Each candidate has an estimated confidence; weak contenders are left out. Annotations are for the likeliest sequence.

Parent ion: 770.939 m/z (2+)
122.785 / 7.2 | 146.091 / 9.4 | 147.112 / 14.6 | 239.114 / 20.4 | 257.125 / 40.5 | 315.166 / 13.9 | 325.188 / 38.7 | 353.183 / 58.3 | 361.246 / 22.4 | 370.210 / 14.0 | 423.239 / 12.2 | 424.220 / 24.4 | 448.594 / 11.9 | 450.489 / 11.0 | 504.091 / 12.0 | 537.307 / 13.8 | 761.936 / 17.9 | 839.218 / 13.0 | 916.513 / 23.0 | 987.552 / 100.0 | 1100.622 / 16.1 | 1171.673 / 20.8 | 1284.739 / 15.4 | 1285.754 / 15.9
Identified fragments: 147.112: y1; 239.114: b2-H2O; 257.125: b2; 353.183: b3-NH3; 361.246: y3; 370.210: b3; 423.239: b4-H2O; 424.220: b4-NH3; 537.307: b5-NH3; 761.936: parent-H2O^2; 916.513: y8; 987.552: y9; 1171.673: y11
Call: QQIAIANAQELLTK
Conf.: high
Intensity explained: 70%
Backbone bonds with an ion: 6 of 13
Observed mass: 1539.863 Da

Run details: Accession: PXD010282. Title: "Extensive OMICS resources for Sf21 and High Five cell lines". Species listed for the study: Spodoptera frugiperda and Trichoplusia ni. Experimental condition: strain: High Five; material: cells; extract: tryptic peptides, high pH reversed-phase prefractionated; method: MaxQuant Andromeda peak list, HCD FTMS. The peptides result from digestion with trypsin. Fragments with a clear isotope pattern were recalculated as singly charged ions.